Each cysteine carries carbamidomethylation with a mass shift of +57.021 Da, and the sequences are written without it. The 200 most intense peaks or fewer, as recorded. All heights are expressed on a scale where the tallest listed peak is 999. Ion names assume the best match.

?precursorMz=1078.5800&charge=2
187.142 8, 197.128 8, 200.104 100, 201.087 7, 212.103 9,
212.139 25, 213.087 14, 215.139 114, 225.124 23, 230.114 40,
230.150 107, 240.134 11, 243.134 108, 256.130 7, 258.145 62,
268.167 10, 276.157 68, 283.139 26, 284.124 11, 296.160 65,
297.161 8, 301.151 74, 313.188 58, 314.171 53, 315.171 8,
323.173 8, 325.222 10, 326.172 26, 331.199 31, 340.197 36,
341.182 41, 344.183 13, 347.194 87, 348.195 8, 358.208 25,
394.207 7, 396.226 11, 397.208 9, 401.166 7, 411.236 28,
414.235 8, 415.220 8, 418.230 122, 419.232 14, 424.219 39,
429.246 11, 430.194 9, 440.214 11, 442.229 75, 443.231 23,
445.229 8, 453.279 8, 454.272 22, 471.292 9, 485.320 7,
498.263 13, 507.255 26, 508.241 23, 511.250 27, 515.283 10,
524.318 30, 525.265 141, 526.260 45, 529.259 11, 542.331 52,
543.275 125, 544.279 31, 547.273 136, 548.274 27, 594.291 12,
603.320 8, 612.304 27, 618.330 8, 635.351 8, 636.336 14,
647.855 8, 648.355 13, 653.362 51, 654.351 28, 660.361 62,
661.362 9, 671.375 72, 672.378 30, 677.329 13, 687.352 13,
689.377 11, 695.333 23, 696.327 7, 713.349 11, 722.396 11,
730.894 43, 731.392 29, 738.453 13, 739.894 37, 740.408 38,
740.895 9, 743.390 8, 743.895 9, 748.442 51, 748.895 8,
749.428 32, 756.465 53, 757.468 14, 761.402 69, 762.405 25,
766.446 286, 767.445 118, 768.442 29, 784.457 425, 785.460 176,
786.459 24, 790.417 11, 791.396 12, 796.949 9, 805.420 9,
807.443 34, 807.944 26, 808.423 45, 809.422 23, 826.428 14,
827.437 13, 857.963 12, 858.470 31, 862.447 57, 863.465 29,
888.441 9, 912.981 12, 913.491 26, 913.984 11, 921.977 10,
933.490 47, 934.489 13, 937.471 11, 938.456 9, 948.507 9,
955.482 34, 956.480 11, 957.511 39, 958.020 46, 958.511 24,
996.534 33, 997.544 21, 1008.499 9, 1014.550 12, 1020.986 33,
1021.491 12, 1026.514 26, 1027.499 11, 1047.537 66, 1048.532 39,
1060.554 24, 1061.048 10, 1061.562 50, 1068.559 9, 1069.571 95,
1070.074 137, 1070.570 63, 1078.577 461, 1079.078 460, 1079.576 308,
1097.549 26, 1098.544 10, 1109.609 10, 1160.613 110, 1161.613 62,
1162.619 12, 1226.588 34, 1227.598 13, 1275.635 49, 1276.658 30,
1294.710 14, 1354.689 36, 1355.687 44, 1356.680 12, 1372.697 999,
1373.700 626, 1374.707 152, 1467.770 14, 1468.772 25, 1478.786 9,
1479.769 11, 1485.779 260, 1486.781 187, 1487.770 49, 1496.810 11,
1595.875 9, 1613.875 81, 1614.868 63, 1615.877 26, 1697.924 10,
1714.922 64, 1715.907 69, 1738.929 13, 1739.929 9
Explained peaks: 276.157 y2 | 347.194 y3 | 418.230 y4 | 547.273 y5 | 660.361 y6 | 761.402 y7 | 862.447 y8 | 933.490 y9 | 1047.537 y10 | 1160.613 y11 | 1275.635 y12 | 1372.697 y13 | 1485.779 y14 | 743.390 y14^2 | 1613.875 y15 | 807.443 y15^2 | 1714.922 y16 | 857.963 y16^2 | 957.511 y18^2 | 243.134 b2 | 314.171 b3 | 442.229 b4 | 543.275 b5 | 671.375 b6 | 784.457 b7 | 996.534 b9 | 1109.609 b10 | 1294.710 b12 | 647.855 b12^2 | 1496.810 b14 | 748.895 b14^2 | 1738.929 b16 | 258.145 y2-H2O | 529.259 y5-H2O | 1354.689 y13-H2O | 1355.687 y13-NH3 | 1467.770 y14-H2O | 1468.772 y14-NH3 | 1595.875 y15-H2O | 1697.924 y16-NH3 | 912.981 y17-H2O^2 | 913.491 y17-NH3^2 | 948.507 y18-H2O^2 | 225.124 b2-H2O | 296.160 b3-H2O | 424.219 b4-H2O | 525.265 b5-H2O | 526.260 b5-NH3 | 653.362 b6-H2O | 654.351 b6-NH3 | 766.446 b7-H2O | 603.320 b11-H2O^2 | 689.377 b13-H2O^2 | 1478.786 b14-H2O | 1479.769 b14-NH3 | 739.894 b14-H2O^2 | 215.139 a2 | 414.235 a4 | 515.283 a5 | 756.465 a7 | 1069.571 prec-H2O^2 | 1070.074 prec-NH3^2 | 1078.577 prec^2 | 200.104 AQ internal | 201.087 EA internal | 212.103 QT-H2O internal | 212.139 TK-H2O internal | 213.087 PD internal | 230.114 QT internal | 230.150 TK internal | 283.139 AQT-H2O internal | 301.151 AQT internal | 313.188 IAQ internal | 326.172 LPD internal | 340.197 QTK-H2O internal | 344.183 TIE internal | 358.208 QTK internal | 401.166 EAAE internal | 415.220 TIEA internal | 429.246 AQTK internal | 440.214 PDLN internal | 445.229 TTIE internal | 471.292 QTKL internal | 511.250 PDLNA internal | 612.304 PDLNAT internal | 297.161 b3-H2O isotope | 315.171 b3 isotope | 348.195 y3 isotope | 419.232 y4 isotope | 443.231 b4 isotope | 544.279 b5 isotope | 548.274 y5 isotope | 661.362 y6 isotope | 672.378 b6 isotope | 743.895 y14^2 isotope | 757.468 a7 isotope | 762.405 y7 isotope | 767.445 b7-H2O isotope | 768.442 b7-H2O 2nd isotope | 785.460 b7 isotope | 786.459 b7 2nd isotope | 807.944 y15^2 isotope | 934.489 y9 isotope | 958.020 y18^2 isotope | 997.544 b9 isotope | 1048.532 y10 isotope | 1070.570 prec-NH3^2 isotope | 1079.078 prec^2 isotope | 1079.576 prec^2 2nd isotope | 1161.613 y11 isotope | 1162.619 y11 2nd isotope | 1356.680 y13-NH3 isotope | 1373.700 y13 isotope | 1374.707 y13 2nd isotope | 1486.781 y14 isotope | 1614.868 y15 isotope | 1615.877 y15 2nd isotope | 1739.929 b16 isotope
Potential peptides: {"EIAQTKLPDLNATTIEAAEK": 0.99}
Backbone bonds with an ion: 17 of 19
Protein match: Large ribosomal subunit protein uL11 (rplK, Q0RRT6)
Protein positions: 110-129
Protein's organism: Frankia alni
Precursor neutral mass: 2155.145 Da

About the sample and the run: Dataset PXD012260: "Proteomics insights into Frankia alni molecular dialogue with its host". Sample organism: Frankia alni ACN14a. Sample conditions: strain: ACN14a. Enzymatic digestion was performed using trypsin. Instrument used: Q Exactive.